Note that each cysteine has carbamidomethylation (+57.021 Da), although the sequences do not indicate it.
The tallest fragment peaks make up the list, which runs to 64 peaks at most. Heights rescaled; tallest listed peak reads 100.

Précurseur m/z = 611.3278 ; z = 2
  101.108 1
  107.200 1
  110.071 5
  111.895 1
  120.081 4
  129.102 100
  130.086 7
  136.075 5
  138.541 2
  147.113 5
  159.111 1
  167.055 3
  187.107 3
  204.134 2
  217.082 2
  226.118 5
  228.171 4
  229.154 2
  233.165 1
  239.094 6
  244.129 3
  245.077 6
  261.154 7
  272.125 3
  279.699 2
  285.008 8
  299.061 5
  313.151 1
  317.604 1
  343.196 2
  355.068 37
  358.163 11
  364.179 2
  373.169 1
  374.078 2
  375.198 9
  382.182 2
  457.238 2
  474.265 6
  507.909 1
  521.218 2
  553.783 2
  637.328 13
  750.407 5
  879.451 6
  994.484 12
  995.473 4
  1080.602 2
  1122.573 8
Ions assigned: y1 147.113, y2 204.134, y3 261.154, y4 375.198, y5 474.265, y6 637.328, y7 750.407, y8 879.451, y9 994.484, y10 1122.573, b2 228.171, b3 343.196, y1-H2O 129.102, y1-NH3 130.086, y2-NH3 187.107, y3-NH3 244.129, y5-NH3 457.238, internal KDE 373.169, internal DEIY 521.218, imm K 101.108, imm Y 136.075
Call: VKDEIYVNGGK
Match confidence: 0.99
Formula: C54H88N14O18; Error: +0.8 ppm; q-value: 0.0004; Protein match: Mannose-1-phosphate guanyltransferase (DASC09_063360, A0AAV5QVR3); Protein positions: 336-346; Neutral mass: 1220.641 Da; Order not fixed by the main ion series: none

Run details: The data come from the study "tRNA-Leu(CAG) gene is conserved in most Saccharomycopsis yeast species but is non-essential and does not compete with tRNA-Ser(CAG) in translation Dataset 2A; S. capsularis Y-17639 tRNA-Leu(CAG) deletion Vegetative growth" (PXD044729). Sample from Saccharomycopsis capsularis. The study asks whether the conserved tRNA-Leu(CAG) gene in Saccharomycopsis yeasts, which translate CUG as serine, contributes to leucine translation at CUG codons. This dataset covers proteomics of an S. capsularis strain with the single tRNA-Leu(CAG) gene deleted, grown vegetatively, to check the amino acid identity at CUG sites. Digestion: trypsin. Instrument = Q Exactive. Note that fragments of known charge are reported as if singly charged.